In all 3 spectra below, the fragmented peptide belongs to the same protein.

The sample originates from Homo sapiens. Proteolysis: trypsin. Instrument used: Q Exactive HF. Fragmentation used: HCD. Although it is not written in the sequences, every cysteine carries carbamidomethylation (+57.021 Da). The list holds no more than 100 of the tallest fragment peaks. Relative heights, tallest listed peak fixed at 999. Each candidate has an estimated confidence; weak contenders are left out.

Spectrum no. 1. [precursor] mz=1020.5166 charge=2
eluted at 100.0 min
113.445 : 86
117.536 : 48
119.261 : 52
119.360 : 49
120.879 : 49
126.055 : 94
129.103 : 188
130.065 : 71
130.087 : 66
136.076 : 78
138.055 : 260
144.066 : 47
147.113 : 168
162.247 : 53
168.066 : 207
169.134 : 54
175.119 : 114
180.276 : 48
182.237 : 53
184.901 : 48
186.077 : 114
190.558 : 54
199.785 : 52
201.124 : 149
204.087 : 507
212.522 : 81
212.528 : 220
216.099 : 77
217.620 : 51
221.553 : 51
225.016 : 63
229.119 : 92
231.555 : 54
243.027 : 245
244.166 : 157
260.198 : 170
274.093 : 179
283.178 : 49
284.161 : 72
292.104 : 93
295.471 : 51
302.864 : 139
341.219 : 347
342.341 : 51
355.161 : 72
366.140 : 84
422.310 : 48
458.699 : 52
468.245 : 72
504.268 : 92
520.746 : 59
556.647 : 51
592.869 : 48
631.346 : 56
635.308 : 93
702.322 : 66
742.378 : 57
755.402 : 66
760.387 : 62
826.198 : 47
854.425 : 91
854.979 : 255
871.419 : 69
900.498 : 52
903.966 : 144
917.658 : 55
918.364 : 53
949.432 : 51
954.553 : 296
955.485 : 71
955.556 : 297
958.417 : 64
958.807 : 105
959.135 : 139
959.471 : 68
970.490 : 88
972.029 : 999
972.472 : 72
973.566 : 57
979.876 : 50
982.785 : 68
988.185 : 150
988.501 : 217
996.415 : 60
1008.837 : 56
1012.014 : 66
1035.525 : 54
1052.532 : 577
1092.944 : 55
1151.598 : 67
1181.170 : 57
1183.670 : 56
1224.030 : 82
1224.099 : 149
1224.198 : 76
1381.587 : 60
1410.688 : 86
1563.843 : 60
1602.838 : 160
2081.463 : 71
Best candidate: FSPVSIEEVPPRPPS(+79.97)PPK [very high, 99%]
Annotation: 147.113: y1 | 244.166: y2 | 341.219: y3 | 702.322: y6 | 955.485: y8 | 1052.532: y9 | 1151.598: y10 | 631.346: b6 | 760.387: b7 | 988.501: b9 | 129.103: y1-H2O | 130.087: y1-NH3 | 954.553: y9-H3PO4 | 742.378: b7-H2O | 871.419: b8-H2O | 970.490: b9-H2O | 284.161: int. SPV | 955.556: y9-H3PO4 isotope

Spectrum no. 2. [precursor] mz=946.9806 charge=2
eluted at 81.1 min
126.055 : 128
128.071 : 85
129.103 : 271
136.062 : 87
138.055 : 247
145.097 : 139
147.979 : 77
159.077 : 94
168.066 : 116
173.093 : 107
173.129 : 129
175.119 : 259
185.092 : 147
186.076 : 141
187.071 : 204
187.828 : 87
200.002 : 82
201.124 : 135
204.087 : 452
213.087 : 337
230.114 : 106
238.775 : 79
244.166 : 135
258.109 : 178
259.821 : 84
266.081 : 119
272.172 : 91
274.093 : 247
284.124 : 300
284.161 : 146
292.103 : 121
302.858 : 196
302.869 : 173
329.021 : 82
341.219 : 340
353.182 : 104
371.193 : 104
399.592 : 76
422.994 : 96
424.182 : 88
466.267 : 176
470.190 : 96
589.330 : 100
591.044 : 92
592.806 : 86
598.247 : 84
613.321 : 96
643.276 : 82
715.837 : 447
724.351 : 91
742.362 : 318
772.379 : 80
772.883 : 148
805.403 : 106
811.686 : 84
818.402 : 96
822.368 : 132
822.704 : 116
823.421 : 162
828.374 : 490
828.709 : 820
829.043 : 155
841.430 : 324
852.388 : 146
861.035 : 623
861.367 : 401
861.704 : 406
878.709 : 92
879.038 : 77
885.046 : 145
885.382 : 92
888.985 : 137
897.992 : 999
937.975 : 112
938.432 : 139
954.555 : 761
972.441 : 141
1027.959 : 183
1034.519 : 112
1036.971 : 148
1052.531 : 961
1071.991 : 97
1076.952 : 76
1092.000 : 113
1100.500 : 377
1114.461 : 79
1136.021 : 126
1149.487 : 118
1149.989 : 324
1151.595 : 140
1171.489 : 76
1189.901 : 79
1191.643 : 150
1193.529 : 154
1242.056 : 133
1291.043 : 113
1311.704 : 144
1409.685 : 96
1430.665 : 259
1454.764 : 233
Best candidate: SPVSIEEVPPRPPS(+79.97)PPK [very high, 99%]
Annotation: 244.166: y2 | 341.219: y3 | 1052.531: y9 | 1151.595: y10 | 1409.685: y12 | 805.403: y14++ | 185.092: b2 | 284.161: b3 | 371.193: b4 | 613.321: b6 | 742.362: b7 | 841.430: b8 | 1191.643: b11 | 129.103: y1-H2O | 954.555: y9-H3PO4 | 1034.519: y9-H2O | 1311.704: y12-H3PO4 | 353.182: b4-H2O | 466.267: b5-H2O | 724.351: b7-H2O | 823.421: b8-H2O | 1454.764: b14-H3PO4 | 897.992: p-H3PO4++ | 937.975: p-H2O++

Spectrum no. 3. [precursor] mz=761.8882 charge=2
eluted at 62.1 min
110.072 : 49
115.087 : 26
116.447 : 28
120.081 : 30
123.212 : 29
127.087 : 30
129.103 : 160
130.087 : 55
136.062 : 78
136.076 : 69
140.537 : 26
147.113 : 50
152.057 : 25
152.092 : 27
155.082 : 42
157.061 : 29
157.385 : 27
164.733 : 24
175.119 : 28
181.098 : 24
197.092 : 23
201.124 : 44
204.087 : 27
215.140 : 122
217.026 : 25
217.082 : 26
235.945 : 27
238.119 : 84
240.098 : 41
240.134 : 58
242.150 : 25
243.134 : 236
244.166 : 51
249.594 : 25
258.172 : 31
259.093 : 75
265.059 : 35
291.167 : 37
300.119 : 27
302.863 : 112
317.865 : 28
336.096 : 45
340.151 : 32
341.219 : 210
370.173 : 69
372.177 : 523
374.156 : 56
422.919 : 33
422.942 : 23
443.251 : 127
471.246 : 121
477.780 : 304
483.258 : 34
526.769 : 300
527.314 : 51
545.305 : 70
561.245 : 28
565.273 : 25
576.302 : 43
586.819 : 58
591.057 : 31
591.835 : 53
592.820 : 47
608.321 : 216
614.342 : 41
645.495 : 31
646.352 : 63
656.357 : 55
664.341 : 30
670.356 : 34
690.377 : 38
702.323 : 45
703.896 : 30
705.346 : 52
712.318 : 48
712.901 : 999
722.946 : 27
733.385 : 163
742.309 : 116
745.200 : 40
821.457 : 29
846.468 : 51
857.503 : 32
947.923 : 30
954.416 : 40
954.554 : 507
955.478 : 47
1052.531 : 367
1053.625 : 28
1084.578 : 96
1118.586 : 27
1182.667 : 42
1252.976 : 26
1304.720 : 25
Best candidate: IEEVPPRPPS(+79.97)PPK [very high, 99%]
Annotation: 147.113: y1 | 244.166: y2 | 341.219: y3 | 702.323: y6 | 955.478: y8 | 1052.531: y9 | 526.769: y9++ | 576.302: y10++ | 705.346: y12++ | 243.134: b2 | 372.177: b3 | 471.246: b4 | 821.457: b7 | 129.103: y1-H2O | 130.087: y1-NH3 | 857.503: y8-H3PO4 | 954.554: y9-H3PO4 | 477.780: y9-H3PO4++ | 1053.625: y10-H3PO4 | 527.314: y10-H3PO4++ | 1182.667: y11-H3PO4 | 591.835: y11-H3PO4++ | 656.357: y12-H3PO4++ | 1084.578: b10-H3PO4 | 215.140: a2 | 443.251: a4 | 712.901: p-H3PO4++ | 259.093: int. EE | 265.059: int. PS(+79.97) | 712.318: int. PPRPPS(+79.97)

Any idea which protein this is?
Solute carrier family 15 member 2 (SLC15A2, Q16348).

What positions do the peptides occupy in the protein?
FSPVSIEEVPPRPPSPPK (14-31), SPVSIEEVPPRPPSPPK (15-31), IEEVPPRPPSPPK (19-31).

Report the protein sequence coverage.
That is 18 of 729 residues, so 2%.